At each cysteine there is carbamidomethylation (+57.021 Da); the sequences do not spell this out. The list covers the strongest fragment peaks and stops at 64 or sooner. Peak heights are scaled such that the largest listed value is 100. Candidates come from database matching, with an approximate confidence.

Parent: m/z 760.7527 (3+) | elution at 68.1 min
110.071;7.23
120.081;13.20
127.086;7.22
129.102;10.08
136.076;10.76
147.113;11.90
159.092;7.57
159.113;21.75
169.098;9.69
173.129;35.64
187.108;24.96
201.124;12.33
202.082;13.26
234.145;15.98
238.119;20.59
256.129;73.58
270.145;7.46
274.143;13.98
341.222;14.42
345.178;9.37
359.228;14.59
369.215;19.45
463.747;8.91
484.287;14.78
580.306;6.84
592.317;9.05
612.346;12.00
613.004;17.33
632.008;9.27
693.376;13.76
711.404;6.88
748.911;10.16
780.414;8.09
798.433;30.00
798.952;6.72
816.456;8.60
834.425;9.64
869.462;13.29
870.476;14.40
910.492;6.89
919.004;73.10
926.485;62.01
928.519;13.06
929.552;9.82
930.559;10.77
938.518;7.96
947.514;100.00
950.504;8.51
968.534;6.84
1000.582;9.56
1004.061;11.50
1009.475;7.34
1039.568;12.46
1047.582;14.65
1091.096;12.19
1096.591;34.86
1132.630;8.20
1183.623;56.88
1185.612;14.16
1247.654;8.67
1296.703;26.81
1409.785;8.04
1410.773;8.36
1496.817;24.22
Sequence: VSSIGPGSVSLLSGIGAWQHISK, 0.99
Formula: C102H166N28O31
Calculated mass: 2279.2274 Da
Matched intensity: 73%
Bond coverage: 19 of 22
Measured neutral mass: 2279.236 Da
Order not fixed by the main ion series: G7-V9, H20-I21
Explained peaks: 110.071 is immonium H, 129.102 is y1-H2O, 147.113 is y1, 159.092 is immonium W, 159.113 is a2, 169.098 is b2-H2O, 173.129 is internal-SI-CO, 187.108 is b2, 201.124 is internal-SI, 234.145 is y2, 256.129 is b3-H2O, 274.143 is b3, 345.178 is internal-SSIG, 369.215 is b4-H2O, 463.747 is y8 2+, 484.287 is y4, 580.306 is b7-H2O, 592.317 is y11 2+, 612.346 is y5, 748.911 is y14 2+, 780.414 is y6-H2O, 798.433 is y6, 869.462 is y7, 870.476 is y17 2+, 910.492 is y18-NH3 2+, 919.004 is y18 2+, 926.485 is y8, 947.514 is y19 2+, 1004.061 is y20 2+, 1039.568 is y9, 1091.096 is y22 2+, 1096.591 is y10, 1183.623 is y11, 1296.703 is y12, 1409.785 is y13, 1496.817 is y14

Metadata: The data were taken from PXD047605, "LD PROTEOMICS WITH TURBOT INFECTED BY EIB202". The sample comes from Scophthalmus maximus. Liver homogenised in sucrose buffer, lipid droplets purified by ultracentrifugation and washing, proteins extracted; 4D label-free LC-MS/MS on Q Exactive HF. Recorded for this sample: material: liver lipid droplets; time: 48 hours post-injection; treatment: PBS injection (control). The proteins were cleaved with trypsin. The measurements used Q Exactive HF as the mass spectrometer and HCD for fragmentation.